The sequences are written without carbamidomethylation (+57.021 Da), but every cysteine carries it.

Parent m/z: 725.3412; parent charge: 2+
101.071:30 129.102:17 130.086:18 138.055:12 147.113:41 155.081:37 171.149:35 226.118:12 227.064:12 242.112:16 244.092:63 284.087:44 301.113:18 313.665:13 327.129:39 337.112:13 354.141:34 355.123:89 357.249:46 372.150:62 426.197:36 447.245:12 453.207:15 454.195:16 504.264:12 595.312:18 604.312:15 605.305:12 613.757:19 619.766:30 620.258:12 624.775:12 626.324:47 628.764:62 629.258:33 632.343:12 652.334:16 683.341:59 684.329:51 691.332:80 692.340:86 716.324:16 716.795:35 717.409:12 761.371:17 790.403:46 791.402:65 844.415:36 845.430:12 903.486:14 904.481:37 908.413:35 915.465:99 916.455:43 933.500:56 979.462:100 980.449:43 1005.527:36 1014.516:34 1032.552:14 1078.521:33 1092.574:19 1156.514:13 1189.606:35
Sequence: QDGAVAM[Oxidation]EM[Oxidation]QPLK
Chance of being right: 0.99
Runners-up: n/a
Chemical formula: C59H100N16O22S2
Theoretical neutral mass: 1448.6640 Da
Bonds covered: 8 of 12
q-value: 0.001
Neutral mass: 1448.668 Da
Residues the ladder does not order: Q1-D2, M7-E8, M9-Q10, P11-L12
Identified fragments:
y1: 147.113
y3: 357.249
y5: 632.343
y7: 908.413
y8: 979.462
y9: 1078.521
b2: 244.092
b3: 301.113
b4: 372.150
y1-H2O: 129.102
y1-NH3: 130.086
y8-CH4SO: 915.465
b2-NH3: 227.064
b3-NH3: 284.087
b4-H2O: 354.141
b4-NH3: 355.123
b5-H2O: 453.207
b5-NH3: 454.195
a1: 101.071
prec-H2O^2: 716.324

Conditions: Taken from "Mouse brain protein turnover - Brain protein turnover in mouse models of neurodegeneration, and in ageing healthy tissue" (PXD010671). The origin of the sample is Mus musculus. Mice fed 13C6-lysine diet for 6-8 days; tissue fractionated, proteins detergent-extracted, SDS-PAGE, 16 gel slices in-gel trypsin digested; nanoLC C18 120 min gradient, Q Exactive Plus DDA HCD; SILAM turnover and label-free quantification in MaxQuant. Conditions of this sample: medium: heavy lysine (13C6-lysine) diet. enzyme=trypsin. MS/MS fragmentation: HCD.